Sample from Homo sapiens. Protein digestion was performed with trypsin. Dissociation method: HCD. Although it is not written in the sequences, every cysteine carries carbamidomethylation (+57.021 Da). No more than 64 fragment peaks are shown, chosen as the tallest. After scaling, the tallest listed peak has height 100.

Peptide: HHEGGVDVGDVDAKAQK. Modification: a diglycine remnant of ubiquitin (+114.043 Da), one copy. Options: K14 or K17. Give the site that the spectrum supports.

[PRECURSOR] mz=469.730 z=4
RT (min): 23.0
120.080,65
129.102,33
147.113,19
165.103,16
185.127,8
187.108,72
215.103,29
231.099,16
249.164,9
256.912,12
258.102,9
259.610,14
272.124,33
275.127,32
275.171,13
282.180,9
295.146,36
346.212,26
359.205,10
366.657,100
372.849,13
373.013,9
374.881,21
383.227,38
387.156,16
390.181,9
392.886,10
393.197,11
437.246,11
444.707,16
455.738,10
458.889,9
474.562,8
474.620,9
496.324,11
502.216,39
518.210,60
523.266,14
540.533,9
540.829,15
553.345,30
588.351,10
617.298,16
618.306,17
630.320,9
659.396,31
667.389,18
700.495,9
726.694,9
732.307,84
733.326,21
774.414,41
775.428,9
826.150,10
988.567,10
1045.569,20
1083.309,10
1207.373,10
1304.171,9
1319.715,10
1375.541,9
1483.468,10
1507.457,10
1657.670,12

The location is K14: HHEGGVDVGDVDAK(+114.04)AQK. K14 accounts for y1 at 147.113, y2 at 275.171 and y3 at 346.212, which K17 cannot do.

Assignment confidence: confident, 99%
Peak labels: y1 = 147.113, y2 = 275.171, y3 = 346.212, y4 = 588.351, y5 = 659.396, y6 = 774.414, y7(2+) = 437.246, y9(2+) = 523.266, y11(2+) = 630.320, b2 = 275.127, b4(2+) = 231.099, b5 = 518.210, b5(2+) = 259.610, b7 = 732.307, b7(2+) = 366.657, b9(2+) = 444.707, b10(2+) = 502.216, y1-H2O = 129.102, VD-CO internal = 187.108, VD internal = 215.103, GVD internal = 272.124, DVGD internal = 387.156, y6 13C = 775.428